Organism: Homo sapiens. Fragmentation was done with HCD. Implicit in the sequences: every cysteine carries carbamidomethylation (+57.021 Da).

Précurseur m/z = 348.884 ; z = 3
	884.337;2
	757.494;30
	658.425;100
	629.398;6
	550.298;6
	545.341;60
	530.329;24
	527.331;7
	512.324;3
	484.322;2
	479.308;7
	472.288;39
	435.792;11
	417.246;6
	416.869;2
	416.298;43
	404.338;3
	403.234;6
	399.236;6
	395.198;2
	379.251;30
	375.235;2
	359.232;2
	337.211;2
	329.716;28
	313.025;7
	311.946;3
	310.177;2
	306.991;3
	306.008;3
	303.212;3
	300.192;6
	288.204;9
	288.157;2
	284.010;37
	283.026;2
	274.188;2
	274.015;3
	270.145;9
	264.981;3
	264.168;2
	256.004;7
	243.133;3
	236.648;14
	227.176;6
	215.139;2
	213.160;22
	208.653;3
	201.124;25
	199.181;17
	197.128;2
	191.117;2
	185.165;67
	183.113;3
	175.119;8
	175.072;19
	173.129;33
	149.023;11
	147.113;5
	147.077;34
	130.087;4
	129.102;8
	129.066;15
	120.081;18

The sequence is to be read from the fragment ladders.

Precursor neutral mass is 1043.630 Da (m/z 348.884, charge state 3+).

y fragments, read from the C-terminus, starting with one water and one proton (19.018):
y1 147.113: +128.095 = K
y2 303.212: +156.099 = R
y3 416.298: +113.086 = L/I
y4 545.341: +129.043 = E
y5 658.425: +113.084 = L/I
y6 757.494: +99.069 = V
Final y -> MH+: 287.14 = perhaps M + R, or T + W (order unknown)

b series, read from the N-terminus, beginning at a proton (1.007):
b2 175.072: +174.065 = maybe S + S
b3 288.157: +113.085 = L/I

Result: [gap 174.065]LVLELRK, incomplete where a mass is shown. Leu and Ile weigh the same, so both are written L.

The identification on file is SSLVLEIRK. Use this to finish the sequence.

174.065: SS, 174.064 by calculation
The whole peptide comes to 1043.634 Da, against 1043.630 measured.

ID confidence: very strong
Peak labels: {"129.102": "y1-H2O", "130.087": "y1-NH3", "147.077": "a2", "147.113": "y1", "173.129": "internal SL-CO", "175.072": "b2", "183.113": "internal SL-H2O", "185.165": "internal LV-CO", "201.124": "internal SL", "208.653": "y3++", "213.160": "internal LV", "215.139": "internal LE-CO", "243.133": "internal LE", "264.168": "y4-H2O++", "270.145": "b3-H2O", "288.157": "b3", "300.192": "internal SLV", "303.212": "y2", "329.716": "y5++", "379.251": "y6++", "399.236": "internal EIR", "416.298": "y3", "435.792": "y7++", "479.308": "y8++", "527.331": "y4-H2O", "545.341": "y4", "658.425": "y5", "757.494": "y6"}